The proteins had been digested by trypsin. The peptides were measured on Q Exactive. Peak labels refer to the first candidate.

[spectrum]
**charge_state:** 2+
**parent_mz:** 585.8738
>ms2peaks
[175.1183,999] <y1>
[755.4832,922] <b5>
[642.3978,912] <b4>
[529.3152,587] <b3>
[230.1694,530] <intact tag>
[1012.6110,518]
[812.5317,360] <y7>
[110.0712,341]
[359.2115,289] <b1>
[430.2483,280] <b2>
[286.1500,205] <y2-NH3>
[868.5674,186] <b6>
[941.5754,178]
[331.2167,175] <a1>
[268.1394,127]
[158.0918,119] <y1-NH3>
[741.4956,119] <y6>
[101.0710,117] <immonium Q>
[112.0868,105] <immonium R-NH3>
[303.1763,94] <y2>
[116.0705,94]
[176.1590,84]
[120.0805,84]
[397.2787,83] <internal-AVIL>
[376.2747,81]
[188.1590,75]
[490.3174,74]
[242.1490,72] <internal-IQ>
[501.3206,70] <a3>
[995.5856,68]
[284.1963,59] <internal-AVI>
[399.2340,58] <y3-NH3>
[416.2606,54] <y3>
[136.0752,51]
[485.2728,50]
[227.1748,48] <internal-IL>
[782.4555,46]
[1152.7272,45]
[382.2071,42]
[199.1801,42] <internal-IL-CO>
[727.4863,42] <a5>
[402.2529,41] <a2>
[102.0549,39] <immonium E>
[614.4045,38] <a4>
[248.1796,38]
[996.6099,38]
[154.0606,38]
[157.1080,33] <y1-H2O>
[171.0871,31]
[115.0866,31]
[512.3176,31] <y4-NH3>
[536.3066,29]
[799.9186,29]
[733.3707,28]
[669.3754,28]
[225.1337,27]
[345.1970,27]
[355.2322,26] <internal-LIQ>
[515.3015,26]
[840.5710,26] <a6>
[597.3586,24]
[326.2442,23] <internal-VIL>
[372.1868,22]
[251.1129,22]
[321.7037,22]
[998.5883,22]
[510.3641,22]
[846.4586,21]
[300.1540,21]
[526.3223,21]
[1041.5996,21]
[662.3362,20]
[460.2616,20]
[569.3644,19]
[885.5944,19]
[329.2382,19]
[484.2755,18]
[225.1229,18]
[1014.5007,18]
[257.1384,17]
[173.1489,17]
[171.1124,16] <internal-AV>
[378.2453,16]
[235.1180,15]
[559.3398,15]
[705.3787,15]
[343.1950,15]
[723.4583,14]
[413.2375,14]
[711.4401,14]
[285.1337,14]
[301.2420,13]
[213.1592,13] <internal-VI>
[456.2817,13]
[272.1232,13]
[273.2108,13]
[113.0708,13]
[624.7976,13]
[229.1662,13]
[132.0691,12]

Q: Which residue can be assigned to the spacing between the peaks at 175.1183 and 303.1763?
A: Gap 128.0580: glutamine (Q), residue mass 128.0586.

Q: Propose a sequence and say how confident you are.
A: [+229.1629]-EAVILIQR - high

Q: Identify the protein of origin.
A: Uncharacterized protein (NEMVEDRAFT_v1g20232, A7S157), residues 582 to 589.

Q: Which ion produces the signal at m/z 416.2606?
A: mz=416.2606; ion=y3; description=the last 3 residues (IQR), charge 1+

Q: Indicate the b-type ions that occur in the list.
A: b1, b2, b3, b4, b5 and b6.